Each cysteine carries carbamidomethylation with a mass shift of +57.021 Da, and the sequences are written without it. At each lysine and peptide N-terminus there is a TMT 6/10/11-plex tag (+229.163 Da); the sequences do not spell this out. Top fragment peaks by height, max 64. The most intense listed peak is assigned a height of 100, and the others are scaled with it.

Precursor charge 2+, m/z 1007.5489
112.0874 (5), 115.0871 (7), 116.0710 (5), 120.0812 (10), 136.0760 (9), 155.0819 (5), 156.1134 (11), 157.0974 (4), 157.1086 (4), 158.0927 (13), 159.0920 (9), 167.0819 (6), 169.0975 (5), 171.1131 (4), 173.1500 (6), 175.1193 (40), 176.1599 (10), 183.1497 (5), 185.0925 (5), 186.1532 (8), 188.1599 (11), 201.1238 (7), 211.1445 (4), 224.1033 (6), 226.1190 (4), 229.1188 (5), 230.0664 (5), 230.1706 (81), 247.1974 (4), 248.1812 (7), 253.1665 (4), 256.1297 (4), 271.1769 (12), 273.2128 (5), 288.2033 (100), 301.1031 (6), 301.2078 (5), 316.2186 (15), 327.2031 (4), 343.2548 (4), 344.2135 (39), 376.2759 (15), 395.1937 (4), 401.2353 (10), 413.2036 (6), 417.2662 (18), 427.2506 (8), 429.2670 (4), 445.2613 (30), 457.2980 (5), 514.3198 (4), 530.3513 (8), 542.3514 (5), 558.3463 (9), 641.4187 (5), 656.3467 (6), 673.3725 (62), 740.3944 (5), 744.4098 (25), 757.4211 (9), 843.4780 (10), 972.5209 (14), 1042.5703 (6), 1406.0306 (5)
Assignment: NTIDAVEWVGP(ox)ALDLR
Certainty: 65%
Close rivals: -
Annotated peaks: 112.0874 immonium R-NH3; 157.0974 internal VG; 157.1086 y1-H2O; 158.0927 y1-NH3; 159.0920 immonium W; 171.1131 internal AV; 175.1193 y1; 185.0925 internal P(ox)A; 201.1238 internal ID-CO; 229.1188 internal ID; 230.1706 whole tag; 271.1769 y2-NH3; 288.2033 y2; 316.2186 a1; 344.2135 b1; 413.2036 internal P(ox)ALD; 417.2662 a2; 427.2506 b2-H2O; 445.2613 b2; 530.3513 a3; 558.3463 b3; 656.3467 b4-NH3; 673.3725 b4; 740.3944 y7-NH3; 744.4098 b5; 757.4211 y7; 843.4780 b6; 972.5209 b7; 1042.5703 y9

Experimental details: Digestion of the proteins employed trypsin. Acquired on Q Exactive HF with HCD.